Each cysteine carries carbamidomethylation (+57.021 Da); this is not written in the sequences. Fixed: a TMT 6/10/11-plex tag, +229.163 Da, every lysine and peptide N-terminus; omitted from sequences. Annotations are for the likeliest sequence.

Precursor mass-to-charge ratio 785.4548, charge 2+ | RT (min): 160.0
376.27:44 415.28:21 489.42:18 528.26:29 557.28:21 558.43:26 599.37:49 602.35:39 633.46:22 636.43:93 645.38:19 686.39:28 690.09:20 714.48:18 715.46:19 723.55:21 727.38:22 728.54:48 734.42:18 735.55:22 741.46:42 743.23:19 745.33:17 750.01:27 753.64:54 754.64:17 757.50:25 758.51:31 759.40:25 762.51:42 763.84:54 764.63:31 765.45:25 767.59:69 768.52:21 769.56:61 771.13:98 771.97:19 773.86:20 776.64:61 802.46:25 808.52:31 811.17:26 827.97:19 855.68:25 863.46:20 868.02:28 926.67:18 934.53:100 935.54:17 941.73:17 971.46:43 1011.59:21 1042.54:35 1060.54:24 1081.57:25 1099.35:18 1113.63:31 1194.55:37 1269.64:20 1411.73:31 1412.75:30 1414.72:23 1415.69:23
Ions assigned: {"376.27": "y1 +K", "489.42": "y2 +I", "636.43": "y3 +F", "808.52": "y5 +GD", "971.46": "y6 +Y", "1042.54": "y7 +A", "1269.64": "y9 +NL", "415.28": "b2 +AN", "528.26": "b3 +L", "599.37": "b4 +A", "762.51": "b5 +Y", "934.53": "b7 +GD", "1081.57": "b8 +F", "1194.55": "b9 +I", "745.33": "b5-NH3", "802.46": "b6-NH3", "734.42": "y4-NH3 or a5", "776.64": "precursor-H2O^2", "935.54": "b7 iso1"}
What it could be:
- ANLAYGDFIK | 0.99
Mods: only the fixed ones; Chemical formula: C68[13C]8H118N14[15N]2O19; Calculated monoisotopic mass: 1568.8968 Da; Precursor mass error: -1.1 ppm; Explained intensity: 35%; Organism: Mus musculus; Precursor neutral mass: 1568.895 Da; Stretches of unproven order: G6-D7

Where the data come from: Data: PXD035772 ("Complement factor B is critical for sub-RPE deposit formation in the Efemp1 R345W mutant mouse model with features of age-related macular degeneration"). Species sampled: Mus musculus. For digestion, trypsin was used. These are CID spectra acquired on Orbitrap Fusion Lumos. Fragment m/z values are accurate only to about 0.5.